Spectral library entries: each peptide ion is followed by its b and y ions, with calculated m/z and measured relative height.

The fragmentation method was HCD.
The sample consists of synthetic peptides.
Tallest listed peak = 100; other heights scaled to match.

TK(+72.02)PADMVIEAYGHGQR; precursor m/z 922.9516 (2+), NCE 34
175.119/23 = y1
302.171/40 = b2
303.178/6 = y2
360.199/8 = y3
399.224/4 = b3
497.258/7 = y4
554.279/18 = y5
717.343/17 = y6
772.370/18 = y14 2+
788.380/34 = y7
917.422/45 = y8
1030.506/67 = y9
1129.575/31 = y10
1260.615/32 = y11
1375.642/22 = y12
1446.679/12 = y13
1543.732/100 = y14

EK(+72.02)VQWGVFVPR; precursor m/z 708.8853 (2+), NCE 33
175.119/34 = y1
272.172/67 = y2
330.166/63 = b2
371.240/20 = y3
429.234/20 = b3
518.309/35 = y4
557.293/4 = b4
617.377/12 = y5
674.398/100 = y6
743.372/3 = b5
800.394/3 = b6
860.478/97 = y7
899.462/1 = b7
988.536/93 = y8
1087.605/81 = y9
1145.599/1 = b9

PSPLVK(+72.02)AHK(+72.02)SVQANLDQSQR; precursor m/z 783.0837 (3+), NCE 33
175.119/35 = y1
185.092/77 = b2
390.210/19 = y3
395.229/17 = b4
518.268/54 = y4
595.332/10 = b10 2+
633.295/71 = y5
746.379/47 = y6
791.900/25 = y13 2+
827.419/11 = y14 2+
860.422/68 = y7
927.477/36 = y15 2+
931.459/91 = y8
977.011/46 = y16 2+
1033.553/28 = y17 2+
1059.518/76 = y9
1082.079/100 = y18 2+
1125.595/49 = y19 2+
1158.586/23 = y10
1245.618/70 = y11
1445.734/23 = y12
1582.793/24 = y13
1653.830/13 = y14

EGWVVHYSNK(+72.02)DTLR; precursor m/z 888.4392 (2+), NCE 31
175.119/85 = y1
187.071/14 = b2
288.203/6 = y2
373.151/100 = b3
389.251/35 = y3
436.208/3 = b7 2+
472.219/55 = b4
504.278/34 = y4
603.299/21 = y9 2+
652.833/10 = y10 2+
694.318/3 = b11 2+
708.346/22 = b6
818.437/4 = y6
823.918/10 = y13 2+
905.469/48 = y7
1068.532/52 = y8
1205.591/53 = y9
1272.601/5 = b10
1304.659/21 = y10
1387.628/2 = b11
1403.728/2 = y11

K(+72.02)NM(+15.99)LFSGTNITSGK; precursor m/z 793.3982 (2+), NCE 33
147.113/16 = y1
204.134/27 = y2
291.166/48 = y3
315.166/94 = b2
392.214/69 = y4
462.202/89 = b3
505.298/19 = y5
575.286/18 = b4
619.341/21 = y6
720.389/9 = y7
722.354/5 = b5
777.410/35 = y8
864.442/95 = y9
1011.511/100 = y10
1081.498/4 = b9
1124.595/49 = y11
1271.630/12 = y12
1385.673/6 = y13

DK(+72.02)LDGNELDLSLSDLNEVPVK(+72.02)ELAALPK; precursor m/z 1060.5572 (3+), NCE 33
147.113/19 = y1
244.166/51 = y2
316.150/60 = b2
357.250/15 = y3
371.229/7 = y7 2+
428.287/20 = y4
429.234/38 = b3
536.743/10 = b9 2+
544.261/11 = b4
569.348/17 = y10 2+
612.408/8 = y6
741.451/13 = y7
844.368/20 = b7
957.452/11 = b8
1072.479/15 = b9
1137.688/100 = y10
1236.756/14 = y11
1479.842/12 = y13

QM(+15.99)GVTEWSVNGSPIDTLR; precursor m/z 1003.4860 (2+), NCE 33
175.119/23 = y1
276.101/14 = b2
288.203/7 = y2
333.123/7 = b3
389.251/57 = y3
432.191/11 = b4
504.278/13 = y4
662.281/4 = b6
714.414/41 = y6
801.446/11 = y7
858.468/41 = y8
972.511/70 = y9
1071.579/38 = y10
1158.611/100 = y11
1344.691/71 = y12
1473.733/34 = y13
1574.781/46 = y14
1673.849/2 = y15
1730.871/20 = y16

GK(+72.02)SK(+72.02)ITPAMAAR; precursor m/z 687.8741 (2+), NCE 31
175.119/73 = y1
246.156/9 = y2
258.145/100 = b2
317.193/12 = y3
345.177/33 = b3
359.189/1 = y7 2+
515.789/4 = y9 2+
519.271/6 = y5
545.293/14 = b4
559.305/13 = y10 2+
616.324/99 = y6
658.377/1 = b5
659.363/25 = y11 2+
717.371/96 = y7
759.425/4 = b6
830.455/93 = y8
1030.571/25 = y9
1117.603/73 = y10